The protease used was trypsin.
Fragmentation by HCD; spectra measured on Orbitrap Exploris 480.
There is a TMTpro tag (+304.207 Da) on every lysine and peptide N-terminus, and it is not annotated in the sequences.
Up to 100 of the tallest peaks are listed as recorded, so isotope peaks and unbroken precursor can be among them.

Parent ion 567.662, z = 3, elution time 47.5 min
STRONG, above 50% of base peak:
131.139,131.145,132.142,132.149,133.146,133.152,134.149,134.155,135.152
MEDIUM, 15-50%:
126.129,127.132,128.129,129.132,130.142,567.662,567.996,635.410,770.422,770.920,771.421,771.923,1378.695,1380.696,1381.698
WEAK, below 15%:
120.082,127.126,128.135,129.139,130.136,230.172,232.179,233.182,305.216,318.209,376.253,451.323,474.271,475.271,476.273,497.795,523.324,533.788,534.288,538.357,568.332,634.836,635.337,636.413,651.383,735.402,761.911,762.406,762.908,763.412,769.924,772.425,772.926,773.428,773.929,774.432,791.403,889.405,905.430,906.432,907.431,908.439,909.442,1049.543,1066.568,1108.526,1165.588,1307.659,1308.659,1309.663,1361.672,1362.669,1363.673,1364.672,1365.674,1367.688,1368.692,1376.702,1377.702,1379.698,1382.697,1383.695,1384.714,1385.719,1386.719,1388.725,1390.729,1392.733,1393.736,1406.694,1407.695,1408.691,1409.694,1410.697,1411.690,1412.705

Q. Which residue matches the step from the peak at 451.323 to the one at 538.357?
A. With a residue mass of 87.032, serine (S) matches the gap of 87.034.

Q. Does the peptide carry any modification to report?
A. No modification to report.

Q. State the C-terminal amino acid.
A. K, lysine.

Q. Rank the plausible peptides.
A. AFQSGRDPSK
Chance of being right: 0.99

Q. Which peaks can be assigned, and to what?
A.
120.082: imm(F)
126.129: tag reporter
127.126: tag reporter
127.132: tag reporter
128.129: tag reporter
128.135: tag reporter
129.132: tag reporter
129.139: tag reporter
130.136: tag reporter
130.142: tag reporter
131.139: tag reporter
131.145: tag reporter
132.142: tag reporter
132.149: tag reporter
133.146: tag reporter
133.152: tag reporter
134.149: tag reporter
134.155: tag reporter
135.152: tag reporter
305.216: whole tag
318.209: y3 2+
376.253: b1
451.323: y1
476.273: b6 2+
523.324: b2
533.788: b7 2+
534.288: b7 2+ isotope
538.357: y2
567.662: prec 3+
567.996: prec 3+ isotope
568.332: prec 3+ 2nd isotope
635.410: y3
636.413: y3 isotope
651.383: b3
1049.543: b7-NH3
1066.568: b7